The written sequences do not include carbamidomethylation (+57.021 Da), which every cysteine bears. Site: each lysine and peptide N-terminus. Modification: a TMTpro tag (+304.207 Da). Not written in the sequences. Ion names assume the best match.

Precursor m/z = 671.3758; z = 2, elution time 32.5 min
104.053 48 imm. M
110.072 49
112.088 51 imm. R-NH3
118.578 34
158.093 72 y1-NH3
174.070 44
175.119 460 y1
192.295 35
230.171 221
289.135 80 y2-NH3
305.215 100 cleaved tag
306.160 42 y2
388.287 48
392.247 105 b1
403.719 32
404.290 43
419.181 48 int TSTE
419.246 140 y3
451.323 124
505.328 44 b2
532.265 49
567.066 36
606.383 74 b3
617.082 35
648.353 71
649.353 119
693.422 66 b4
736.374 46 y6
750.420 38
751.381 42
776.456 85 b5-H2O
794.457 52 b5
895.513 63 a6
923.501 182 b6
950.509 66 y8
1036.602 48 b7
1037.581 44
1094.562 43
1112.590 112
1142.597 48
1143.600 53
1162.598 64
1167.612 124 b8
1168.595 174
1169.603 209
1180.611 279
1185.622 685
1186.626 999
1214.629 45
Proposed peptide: SLTSTEIMR
Certainty: confident
PTMs: only the fixed ones; Elemental formula: C50[13C]7H101N13[15N]2O19S; Monoisotopic mass: 1340.7294 Da; Precursor mass error: +5.7 ppm; Backbone bonds with an ion: 8 of 8; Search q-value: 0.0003; Precursor neutral mass: 1340.737 Da; Residues whose order the peaks leave open: none

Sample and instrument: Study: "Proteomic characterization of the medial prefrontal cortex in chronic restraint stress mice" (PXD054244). This sample is of Mus musculus origin. Recorded for this sample: material: medial prefrontal cortex. The digest was prepared with trypsin. Source instrument: Orbitrap Fusion Lumos.